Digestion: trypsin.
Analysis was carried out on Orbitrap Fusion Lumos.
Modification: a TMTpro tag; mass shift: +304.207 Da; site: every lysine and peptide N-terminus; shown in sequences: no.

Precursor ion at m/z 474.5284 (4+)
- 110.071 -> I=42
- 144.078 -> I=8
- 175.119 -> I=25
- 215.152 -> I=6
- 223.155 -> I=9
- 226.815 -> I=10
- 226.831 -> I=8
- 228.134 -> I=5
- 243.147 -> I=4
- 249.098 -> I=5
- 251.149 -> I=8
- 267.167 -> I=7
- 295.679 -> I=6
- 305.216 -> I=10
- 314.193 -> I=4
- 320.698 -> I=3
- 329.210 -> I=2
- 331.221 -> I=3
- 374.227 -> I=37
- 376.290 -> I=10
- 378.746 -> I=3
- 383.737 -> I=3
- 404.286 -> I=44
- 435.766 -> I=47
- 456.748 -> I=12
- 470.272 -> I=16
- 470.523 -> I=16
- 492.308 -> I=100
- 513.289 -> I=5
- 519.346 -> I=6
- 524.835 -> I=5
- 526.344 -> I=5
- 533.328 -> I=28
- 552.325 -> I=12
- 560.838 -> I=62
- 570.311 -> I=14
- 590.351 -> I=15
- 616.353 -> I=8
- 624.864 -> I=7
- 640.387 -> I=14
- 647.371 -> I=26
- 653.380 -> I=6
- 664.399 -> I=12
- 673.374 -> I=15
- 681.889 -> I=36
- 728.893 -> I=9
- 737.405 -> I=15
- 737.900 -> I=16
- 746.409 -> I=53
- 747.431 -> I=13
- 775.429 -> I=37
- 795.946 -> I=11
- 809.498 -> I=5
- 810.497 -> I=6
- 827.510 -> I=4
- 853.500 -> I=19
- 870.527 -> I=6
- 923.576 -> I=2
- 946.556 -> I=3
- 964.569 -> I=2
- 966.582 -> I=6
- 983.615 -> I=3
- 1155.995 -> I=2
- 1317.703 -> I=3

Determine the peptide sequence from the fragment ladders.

Neutral mass 1894.084 Da (precursor m/z 474.5284, 4+).

y ladder, read from the C-terminal end, beginning with water plus a proton (19.018):
y1 175.119: +156.101 = R
y2 331.221: +156.102 = R
y 870.527: +539.306 = unidentified residues
y 983.615: +113.088 = L/I
Subtracting the last y ion from MH+: 911.48 = unidentified residues

From a start of one proton (1.007), the b ions read from the N-terminal end:
b1 404.286: +403.279 = V with the terminal +304.21
b2 533.328: +129.042 = E
b3 590.351: +57.023 = G
b4 647.371: +57.020 = G
b5 775.429: +128.058 = Q

b 775.429 plus y 983.615 differs from the neutral mass plus two protons by 137.06 = H

From these steps alone: VEGGQHL{539.306}RR. L = Leu or Ile.

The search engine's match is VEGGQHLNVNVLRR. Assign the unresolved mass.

NVNVL weighs 539.307, for the gap of 539.306.
The whole peptide comes to 1894.082 Da, against 1894.084 measured.

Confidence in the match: 0.99
Annotated peaks:
- 492.31: y8(2+)
- 560.84: y9(2+)
- 746.41: y13(2+)
- 435.77: y7(2+)
- 404.29: b1
- 110.07: imm. H
- 775.43: b5
- 374.23: y9(3+)
- 681.89: y12(2+)
- 533.33: b2
- 647.37: b4
- 175.12: y1
- 853.50: y7-NH3
- 470.27: p-NH3(4+)
- 737.90: y13-NH3(2+)
- 470.52: p-NH3(4+) isotope
- 673.37: y12-NH3(2+)
- 737.41: y13-H2O(2+)
- 590.35: b3
- 640.39: y5-NH3
- 570.31: b8(2+)
- 747.43: a5
- 456.75: b6(2+)
- 552.33: y9-NH3(2+)
- 376.29: a1
- 305.22: intact tag
- 223.16: HL-CO internal
- 616.35: y10-NH3(2+)
- 251.15: HL internal
- 624.86: y10(2+)
- 966.58: y8-NH3
- 870.53: y7
- 653.38: y11(2+)
- 228.13: LN internal
- 513.29: b7(2+)
- 526.34: y4-NH3
- 314.19: y2-NH3
- 378.75: y6(2+)
- 983.62: y8
- 320.70: y5-NH3(2+)
- 331.22: y2
- 329.21: y5(2+)